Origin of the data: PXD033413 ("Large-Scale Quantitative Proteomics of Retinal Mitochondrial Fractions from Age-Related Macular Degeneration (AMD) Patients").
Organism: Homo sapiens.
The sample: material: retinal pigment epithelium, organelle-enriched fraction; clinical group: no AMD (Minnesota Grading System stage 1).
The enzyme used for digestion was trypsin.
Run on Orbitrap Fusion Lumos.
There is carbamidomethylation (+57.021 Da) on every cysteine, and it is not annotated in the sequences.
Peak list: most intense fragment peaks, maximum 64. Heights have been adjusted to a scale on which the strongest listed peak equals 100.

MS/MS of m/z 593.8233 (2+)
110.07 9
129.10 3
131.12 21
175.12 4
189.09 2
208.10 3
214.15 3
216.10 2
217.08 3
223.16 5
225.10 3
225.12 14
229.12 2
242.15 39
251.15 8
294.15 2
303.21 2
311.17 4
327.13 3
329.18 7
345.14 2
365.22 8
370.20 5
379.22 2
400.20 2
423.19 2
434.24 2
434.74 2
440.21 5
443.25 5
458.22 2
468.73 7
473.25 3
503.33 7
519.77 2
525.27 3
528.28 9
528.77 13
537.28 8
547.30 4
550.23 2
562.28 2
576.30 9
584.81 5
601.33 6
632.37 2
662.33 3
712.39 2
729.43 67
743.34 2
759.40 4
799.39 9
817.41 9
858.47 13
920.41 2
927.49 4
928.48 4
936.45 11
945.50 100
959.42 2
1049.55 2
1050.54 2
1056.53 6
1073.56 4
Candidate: LQSEPESIRK (99%)
Modified residues: none | Chemical formula: C50H87N15O18 | Matched intensity: 68% | Bond coverage: 7 of 9 | From protein: Clathrin light chain A (CLTA, P09496) | Measured neutral mass: 1185.632 Da | Order not shown by the fragments: S7-I8, R9-K10
Peaks accounted for: y1-18 129.10, internal-SE-28 189.09, a2 214.15, internal-QS 216.10, internal-SE 217.08, b2-17 225.12, b2 242.15, y2 303.21, b3-18 311.17, internal-QSE-18 327.13, b3 329.18, internal-QSE 345.14, y6^2+ 365.22, b4-18 440.21, b4 458.22, y8^2+ 473.25, y4 503.33, y9-18^2+ 528.28, y9-17^2+ 528.77, y9^2+ 537.28, p-18^2+ 584.81, y5 632.37, y6-17 712.39, y6 729.43, y7 858.47, y8-18 927.49, y8 945.50, y9-17 1056.53, y9 1073.56